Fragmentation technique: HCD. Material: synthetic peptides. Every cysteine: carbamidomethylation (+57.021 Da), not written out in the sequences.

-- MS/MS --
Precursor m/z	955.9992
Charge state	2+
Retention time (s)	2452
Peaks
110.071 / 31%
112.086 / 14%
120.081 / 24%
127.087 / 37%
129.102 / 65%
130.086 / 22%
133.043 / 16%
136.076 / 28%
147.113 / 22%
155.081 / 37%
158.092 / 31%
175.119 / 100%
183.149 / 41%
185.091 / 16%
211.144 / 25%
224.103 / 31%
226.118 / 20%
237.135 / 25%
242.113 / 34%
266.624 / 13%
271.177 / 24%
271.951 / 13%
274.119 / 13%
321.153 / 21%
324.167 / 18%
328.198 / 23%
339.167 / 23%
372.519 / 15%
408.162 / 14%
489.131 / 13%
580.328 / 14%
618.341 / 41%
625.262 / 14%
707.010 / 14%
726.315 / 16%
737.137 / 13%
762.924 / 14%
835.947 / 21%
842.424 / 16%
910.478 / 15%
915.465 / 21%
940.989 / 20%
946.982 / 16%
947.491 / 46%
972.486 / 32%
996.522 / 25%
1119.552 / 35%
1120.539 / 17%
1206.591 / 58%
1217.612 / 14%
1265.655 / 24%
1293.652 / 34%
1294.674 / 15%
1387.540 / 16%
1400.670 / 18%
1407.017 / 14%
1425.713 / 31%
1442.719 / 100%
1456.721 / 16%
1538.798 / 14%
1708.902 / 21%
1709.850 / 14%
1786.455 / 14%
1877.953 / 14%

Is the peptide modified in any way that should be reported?
No.

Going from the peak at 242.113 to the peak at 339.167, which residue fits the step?
They sit 97.054 apart, and that matches proline (P) (residue mass 97.053).

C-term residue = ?
Arginine [R].

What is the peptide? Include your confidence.
GPSPLPRSFGPAECLGLR [0.99]

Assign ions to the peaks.
- immonium R-NH3, 112.086
- immonium F, 120.081
- a2, 127.087
- immonium C(cam), 133.043
- b2, 155.081
- y1-NH3, 158.092
- y1, 175.119
- int PL-CO, 183.149
- int PS, 185.091
- int PL, 211.144
- b3-H2O, 224.103
- int GPA, 226.118
- b3, 242.113
- y2-NH3, 271.177
- int CL, 274.119
- b4-H2O, 321.153
- y3-NH3, 328.198
- b4, 339.167
- y5, 618.341
- y8, 915.465
- prec-H2O^2, 946.982
- prec-NH3^2, 947.491
- y9, 972.486
- b10, 996.522
- y10, 1119.552
- y11, 1206.591
- a13, 1265.655
- b13, 1293.652
- y13-NH3, 1442.719

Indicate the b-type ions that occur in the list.
b2, b3, b4, b10 and b13.

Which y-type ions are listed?
y1, y5, y8, y9, y10 and y11.